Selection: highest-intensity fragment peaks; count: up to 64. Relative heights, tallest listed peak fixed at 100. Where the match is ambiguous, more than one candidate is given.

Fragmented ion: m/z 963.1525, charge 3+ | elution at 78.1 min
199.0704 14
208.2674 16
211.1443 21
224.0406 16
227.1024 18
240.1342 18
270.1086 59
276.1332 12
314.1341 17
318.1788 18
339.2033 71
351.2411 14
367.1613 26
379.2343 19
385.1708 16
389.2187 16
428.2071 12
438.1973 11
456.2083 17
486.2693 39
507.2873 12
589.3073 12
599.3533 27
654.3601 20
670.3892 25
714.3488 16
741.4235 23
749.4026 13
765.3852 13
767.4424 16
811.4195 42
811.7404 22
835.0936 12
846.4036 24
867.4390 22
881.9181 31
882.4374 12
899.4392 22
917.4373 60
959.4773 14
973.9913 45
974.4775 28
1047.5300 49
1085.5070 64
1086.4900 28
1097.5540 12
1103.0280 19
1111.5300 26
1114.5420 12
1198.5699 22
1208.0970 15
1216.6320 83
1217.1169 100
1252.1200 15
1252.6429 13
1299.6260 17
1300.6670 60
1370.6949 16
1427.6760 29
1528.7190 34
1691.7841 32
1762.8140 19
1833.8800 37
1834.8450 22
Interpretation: ASEPAPLQFIAAYTGATIGEFYRDNGK
Match confidence: 99%
Alternative assignments: none
Modifications: none
Molecular formula: C131H195N33O41
Theoretical neutral mass: 2886.4188 Da
Intensity explained: 71%
Backbone bonds with an ion: 18 of 26
Protein's organism: Desulfovibrio ferrophilus
Neutral mass: 2886.436 Da
Termini: one end was not made by the enzyme
Peak identities:
int. PL 211.1443
int. EP 227.1024
b3-H2O 270.1086
int. QF 276.1332
int. SEP 314.1341
y3 318.1788
int. PLQ 339.2033
b4-H2O 367.1613
int. PAPL 379.2343
b4 385.1708
int. LQF 389.2187
b5-H2O 438.1973
b5 456.2083
int. PLQF 486.2693
y5 589.3073
int. PLQFI 599.3533
int. PAPLQF 654.3601
int. PLQFIA 670.3892
y13(2+) 714.3488
y15(2+) 846.4036
y24(3+) 867.4390
y16(2+) 881.9181
y7 899.4392
y17(2+) 917.4373
y18(2+) 973.9913
y19(2+) 1047.5300
y9 1085.5070
y20-NH3(2+) 1103.0280
y20(2+) 1111.5300
y10 1198.5699
y22-NH3(2+) 1208.0970
y22(2+) 1216.6320
y23(2+) 1252.1200
y11 1299.6260
y24(2+) 1300.6670
y12 1370.6949
y13 1427.6760
y14 1528.7190
y15 1691.7841
y16 1762.8140
y17 1833.8800

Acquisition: The sample derives from Desulfovibrio ferrophilus. Sample details: strain: IS5; material: whole cells. Protease: trypsin. The mass spectrometer was Q Exactive HF.